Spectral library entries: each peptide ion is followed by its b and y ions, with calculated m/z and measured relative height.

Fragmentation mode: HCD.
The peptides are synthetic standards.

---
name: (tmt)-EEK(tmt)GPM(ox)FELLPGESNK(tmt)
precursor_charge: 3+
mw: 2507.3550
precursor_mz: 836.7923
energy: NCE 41
mzs: [359.213, 376.276, 423.260, 430.737, 451.771, 488.255, 490.319, 500.297, 573.815, 577.351, 647.349, 706.393, 711.871, 763.415, 768.413, 845.513, 860.468, 902.535, 973.552, 1086.636]
intensities: [179, 403, 104, 194, 209, 194, 224, 119, 119, 432, 104, 134, 358, 328, 75, 75, 999, 75, 89, 30]
annotation: ["b1", "y1", "b3^2", "y6^2", "b4^2", "b2", "y2", "b5^2", "b6^2", "y3", "b7^2", "y4", "b8^2", "y5", "b9^2", "b3", "y6", "b4", "y7", "y8"]

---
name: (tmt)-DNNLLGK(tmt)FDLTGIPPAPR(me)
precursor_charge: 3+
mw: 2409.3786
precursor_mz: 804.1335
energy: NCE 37
mzs: [189.135, 276.169, 286.187, 345.197, 357.224, 454.277, 459.240, 551.330, 573.283, 607.369, 664.414, 680.903, 686.367, 721.436, 738.417, 777.964, 794.959, 799.451, 806.475, 822.483, 845.482, 856.473, 863.017, 873.993, 919.559, 930.535, 935.567, 976.580, 979.062, 1033.602, 1050.594, 1063.107, 1197.663, 1611.942, 1860.063]
intensities: [160, 50, 110, 220, 10, 110, 90, 849, 250, 210, 40, 90, 230, 150, 999, 30, 170, 210, 160, 150, 120, 40, 90, 639, 30, 410, 380, 30, 30, 90, 90, 10, 90, 20, 20]
annotation: ["y1", "y5^2", "y2", "b1", "y3", "y4", "b2", "y5", "b3", "b7^2", "y6", "b8^2", "b4", "y7", "b9^2", "y12^2", "b10^2", "b5", "y13^2", "y8", "b11^2", "b6", "y14^2", "b12^2", "y15^2", "b13^2", "y9", "y16^2", "b14^2", "y17^2", "y10", "b16^2", "y11", "y13", "b13"]

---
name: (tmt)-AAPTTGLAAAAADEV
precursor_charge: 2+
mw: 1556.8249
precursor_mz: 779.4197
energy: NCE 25
mzs: [247.129, 301.207, 362.156, 372.244, 433.193, 504.230, 570.345, 575.267, 646.304, 671.393, 728.414, 841.498, 912.535, 983.572, 1054.609, 1125.646, 1196.684, 1311.711]
intensities: [158, 53, 105, 263, 158, 263, 158, 210, 105, 105, 210, 473, 736, 789, 999, 526, 210, 158]
annotation: ["y2", "b1", "y3", "b2", "y4", "y5", "b4", "y6", "y7", "b5", "b6", "b7", "b8", "b9", "b10", "b11", "b12", "b13"]

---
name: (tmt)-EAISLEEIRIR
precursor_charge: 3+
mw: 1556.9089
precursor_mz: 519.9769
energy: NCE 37
mzs: [175.119, 222.656, 279.198, 288.203, 343.719, 359.213, 408.240, 430.250, 444.304, 464.782, 508.298, 543.334, 557.388, 564.840, 600.359, 630.366, 635.864, 686.431, 692.406, 743.450, 815.473, 872.493, 928.557, 1001.535, 1015.589, 1114.619, 1128.674, 1199.711]
intensities: [410, 20, 729, 160, 280, 180, 60, 589, 50, 50, 160, 619, 110, 90, 390, 999, 390, 130, 110, 310, 140, 330, 40, 270, 200, 40, 30, 50]
annotation: ["y1", "y3^2", "y4^2", "y2", "y5^2", "b1", "y6^2", "b2", "y3", "y7^2", "y8^2", "b3", "y4", "y9^2", "y10^2", "b4", "b9^2", "y5", "b10^2", "b5", "y6", "b6", "y7", "b7", "y8", "b8", "y9", "y10"]